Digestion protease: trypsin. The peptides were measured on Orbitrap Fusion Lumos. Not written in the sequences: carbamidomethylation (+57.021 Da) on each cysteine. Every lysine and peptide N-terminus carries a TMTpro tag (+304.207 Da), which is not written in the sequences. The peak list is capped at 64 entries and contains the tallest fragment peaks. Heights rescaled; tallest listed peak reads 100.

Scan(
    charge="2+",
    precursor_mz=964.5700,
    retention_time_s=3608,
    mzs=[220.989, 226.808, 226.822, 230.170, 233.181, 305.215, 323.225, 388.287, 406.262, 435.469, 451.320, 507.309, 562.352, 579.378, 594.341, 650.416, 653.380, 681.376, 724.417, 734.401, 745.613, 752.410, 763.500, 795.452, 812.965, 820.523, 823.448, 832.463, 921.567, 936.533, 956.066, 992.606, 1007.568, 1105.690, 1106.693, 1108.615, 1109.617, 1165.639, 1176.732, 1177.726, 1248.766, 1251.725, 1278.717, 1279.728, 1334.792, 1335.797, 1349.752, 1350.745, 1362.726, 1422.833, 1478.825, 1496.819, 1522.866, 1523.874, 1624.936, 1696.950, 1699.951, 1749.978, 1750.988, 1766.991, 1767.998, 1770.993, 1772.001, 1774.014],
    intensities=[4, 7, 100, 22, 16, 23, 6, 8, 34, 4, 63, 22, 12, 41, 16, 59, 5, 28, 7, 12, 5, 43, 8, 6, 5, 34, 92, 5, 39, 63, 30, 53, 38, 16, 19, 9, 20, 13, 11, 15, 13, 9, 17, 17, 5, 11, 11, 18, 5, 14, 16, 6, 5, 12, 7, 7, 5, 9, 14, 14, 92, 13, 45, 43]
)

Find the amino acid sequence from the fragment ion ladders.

The 2+ precursor at m/z 964.5700 corresponds to a neutral mass of 1927.125 Da.

y ions in order from the C-terminus, measured from water plus a proton (19.018):
y1 451.320: +432.302 = K(+304.21)
y2 579.378: +128.058 = Q
y3 650.416: +71.038 = A
y4 763.500: +113.084 = L/I
y5 820.523: +57.023 = G
y6 921.567: +101.044 = T
y7 992.606: +71.039 = A
y8 1105.690: +113.084 = L/I
y9 1176.732: +71.042 = A
y11 1334.792: +158.060 = a gap that could be A + S, or G + T
y13 1522.866: +188.074 = a gap that could be G + M, or S + T
Remaining mass between the last y ion and MH+: 405.27 = T with the terminal +304.21

b ions in order from the N-terminus, measured from a proton (1.007):
b1 406.262: +405.255 = T with the terminal +304.21
b2 507.309: +101.047 = T
b3 594.341: +87.032 = S
b4 681.376: +87.035 = S
b5 752.410: +71.034 = A
b6 823.448: +71.038 = A
b7 936.533: +113.085 = L/I
b8 1007.568: +71.035 = A
b9 1108.615: +101.047 = T
b10 1165.639: +57.024 = G
b11 1278.717: +113.078 = L/I
b12 1349.752: +71.035 = A
Step from the last b ion to MH+ less water: 560.37 = a gap that could be K(+304.21) + Q

The match is TTSSAAIATGLAQK (calculated mass 1927.124 Da). The mass differences alone cannot distinguish L from I.

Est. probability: 99%
Annotation:
823.448: b6
936.533: b7
451.320: y1
650.416: y3
992.606: y7
752.410: b5
579.378: y2
921.567: y6
1007.568: b8
820.523: y5
406.262: b1
681.376: b4
305.215: cleaved tag
507.309: b2
1106.693: y8 iso1
1350.745: b12 iso1
1279.728: b11 iso1
1278.717: b11
1105.690: y8
594.341: b3
1177.726: y9 iso1
1165.639: b10
734.401: b5-H2O
562.352: y2-NH3
1349.752: b12
1176.732: y9
1108.615: b9
763.500: y4
724.417: a5
795.452: a6
1334.792: y11
1522.866: y13
653.380: a4